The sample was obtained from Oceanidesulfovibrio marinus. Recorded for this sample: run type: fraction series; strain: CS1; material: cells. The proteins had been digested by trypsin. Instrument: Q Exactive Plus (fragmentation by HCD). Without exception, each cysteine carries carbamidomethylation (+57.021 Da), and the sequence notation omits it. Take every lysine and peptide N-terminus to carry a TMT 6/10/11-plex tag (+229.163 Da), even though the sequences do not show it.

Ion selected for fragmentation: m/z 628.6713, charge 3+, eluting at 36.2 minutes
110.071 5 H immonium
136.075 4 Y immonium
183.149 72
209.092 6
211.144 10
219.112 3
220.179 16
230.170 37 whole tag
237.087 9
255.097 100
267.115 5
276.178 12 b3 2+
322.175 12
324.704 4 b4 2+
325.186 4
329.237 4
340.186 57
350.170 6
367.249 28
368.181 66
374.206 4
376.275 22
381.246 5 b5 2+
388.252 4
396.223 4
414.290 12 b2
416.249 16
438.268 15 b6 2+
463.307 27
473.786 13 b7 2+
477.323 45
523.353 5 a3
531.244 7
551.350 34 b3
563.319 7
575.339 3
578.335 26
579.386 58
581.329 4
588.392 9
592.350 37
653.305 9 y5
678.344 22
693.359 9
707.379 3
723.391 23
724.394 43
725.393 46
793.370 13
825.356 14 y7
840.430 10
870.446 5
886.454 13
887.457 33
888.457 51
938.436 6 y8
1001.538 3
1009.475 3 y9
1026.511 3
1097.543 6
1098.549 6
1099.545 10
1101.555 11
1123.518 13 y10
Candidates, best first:
1. AIHPINALGDMYSPR (85%)
Chemical formula: C81[13C]4H135N22[15N]O23S
Precursor error: -0.3 ppm
Share of listed intensity explained: 16%
Bonds covered: 8 of 14
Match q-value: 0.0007
Measured neutral mass: 1882.992 Da